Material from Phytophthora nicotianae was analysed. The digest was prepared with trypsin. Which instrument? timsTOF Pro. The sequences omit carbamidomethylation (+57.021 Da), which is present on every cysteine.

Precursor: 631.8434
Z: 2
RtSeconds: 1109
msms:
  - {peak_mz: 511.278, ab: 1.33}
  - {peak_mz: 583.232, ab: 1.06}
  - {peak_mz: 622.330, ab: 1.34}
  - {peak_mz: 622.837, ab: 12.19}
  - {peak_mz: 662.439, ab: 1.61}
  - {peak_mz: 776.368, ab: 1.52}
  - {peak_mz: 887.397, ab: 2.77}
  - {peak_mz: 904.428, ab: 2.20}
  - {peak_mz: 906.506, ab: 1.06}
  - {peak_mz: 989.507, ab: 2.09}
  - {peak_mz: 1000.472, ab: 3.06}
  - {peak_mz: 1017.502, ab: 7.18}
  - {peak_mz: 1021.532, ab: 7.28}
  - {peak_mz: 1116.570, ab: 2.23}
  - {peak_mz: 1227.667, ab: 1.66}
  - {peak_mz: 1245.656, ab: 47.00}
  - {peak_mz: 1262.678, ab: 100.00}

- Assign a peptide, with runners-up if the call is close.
  QLDEDRFIVK, 99%

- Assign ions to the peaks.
  precursor 1262.68 | precursor-H2O++ 622.84 | y8 1021.53 | b8 1017.50 | b8-NH3 1000.47 | b7-NH3 887.40 | b9 1116.57 | a8 989.51 | y5 662.44 | b5-H2O 583.23 | y7 906.51

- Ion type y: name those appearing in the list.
  y5, y7 and y8.

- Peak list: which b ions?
  b8 and b9.

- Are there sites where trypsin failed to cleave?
  1 found, after R6.